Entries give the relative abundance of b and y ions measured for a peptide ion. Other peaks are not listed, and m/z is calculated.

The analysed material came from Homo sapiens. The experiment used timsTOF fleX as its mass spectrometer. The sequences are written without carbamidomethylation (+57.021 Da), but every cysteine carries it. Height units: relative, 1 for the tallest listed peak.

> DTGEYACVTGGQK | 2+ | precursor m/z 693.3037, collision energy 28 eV
332.193 <0.43> [y3]
389.214 <0.47> [y4]
403.146 <0.34> [b4]
490.262 <0.34> [y5]
566.209 <0.17> [b5]
589.330 <0.76> [y6]
637.246 <0.27> [b6]
749.361 <0.29> [y7]
797.277 <0.52> [b7]
820.398 <1.00> [y8]
896.345 <0.25> [b8]
983.461 <0.29> [y9]
997.393 <0.06> [b9]
1054.415 <0.42> [b10]
1111.436 <0.14> [b11]
1112.504 <0.64> [y10]
1169.526 <0.22> [y11]

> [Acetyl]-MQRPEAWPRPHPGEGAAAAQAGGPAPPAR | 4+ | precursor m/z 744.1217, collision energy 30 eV
304.679 <0.39> [y6^2+]
333.190 <0.66> [y7^2+]
343.209 <0.50> [y3]
397.219 <0.40> [y9^2+]
440.262 <0.93> [y4]
461.249 <0.59> [y10^2+]
471.219 <0.05> [b7^2+]
496.767 <0.32> [y11^2+]
511.299 <0.65> [y5]
567.804 <0.43> [y13^2+]
597.795 <0.34> [b9^2+]
608.352 <1.00> [y6]
665.373 <0.34> [y7]
684.313 <0.06> [b5]
714.851 <0.78> [b11^2+]
722.394 <0.88> [y8]
773.392 <0.30> [y18^2+]
793.432 <0.57> [y9]
884.920 <0.33> [b15^2+]
920.439 <0.55> [b16^2+]
921.490 <0.16> [y10]
955.958 <0.43> [b17^2+]
991.476 <0.52> [b18^2+]
992.527 <0.25> [y11]
1026.995 <0.22> [b19^2+]
1063.564 <0.44> [y12]
1091.024 <0.36> [b20^2+]
1126.542 <0.24> [b21^2+]
1134.601 <0.18> [y13]
1155.053 <0.31> [b22^2+]
1183.564 <0.20> [b23^2+]
1262.660 <0.05> [y15]
1267.609 <0.29> [b25^2+]

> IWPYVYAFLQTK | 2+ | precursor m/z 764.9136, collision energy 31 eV
300.171 <0.94> [b2]
560.287 <1.00> [b4]
636.372 <0.30> [y5]
659.355 <0.62> [b5]
707.409 <0.66> [y6]
870.472 <0.62> [y7]
893.456 <0.47> [b7]
969.540 <0.85> [y8]
1132.604 <0.66> [y9]
1229.656 <0.72> [y10]

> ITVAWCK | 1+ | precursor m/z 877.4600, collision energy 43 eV
307.143 <0.94> [y2]
314.207 <0.85> [b3]
385.245 <0.52> [b4]
493.223 <1.00> [y3]
564.260 <0.84> [y4]
571.324 <0.49> [b5]
663.328 <0.48> [y5]
731.354 <0.47> [b6]

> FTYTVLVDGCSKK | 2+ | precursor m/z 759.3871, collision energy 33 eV
412.187 <0.34> [b3]
513.234 <0.61> [b4]
579.292 <0.53> [y5]
612.303 <0.42> [b5]
694.319 <0.37> [y6]
725.387 <0.43> [b6]
793.387 <0.60> [y7]
906.471 <0.98> [y8]
939.482 <0.33> [b8]
1005.540 <1.00> [y9]
1106.587 <0.39> [y10]
1269.651 <0.46> [y11]

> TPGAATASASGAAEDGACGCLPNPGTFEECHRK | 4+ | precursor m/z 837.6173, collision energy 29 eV
570.288 <0.33> [b7]
630.793 <0.89> [y10^2+]
728.357 <0.10> [b9]
729.346 <0.36> [y5]
736.341 <0.81> [y12^2+]
792.883 <1.00> [y13^2+]
815.389 <0.32> [b10]
872.411 <0.67> [b11]
872.898 <0.69> [y14^2+]
901.409 <0.84> [y15^2+]
943.448 <0.28> [b12]
981.424 <0.78> [y16^2+]
1014.485 <0.29> [b13]
1016.943 <0.41> [y17^2+]
1045.454 <0.54> [y18^2+]
1102.967 <0.67> [y19^2+]
1167.488 <0.51> [y20^2+]
1203.007 <0.95> [y21^2+]
1386.613 <0.10> [b17]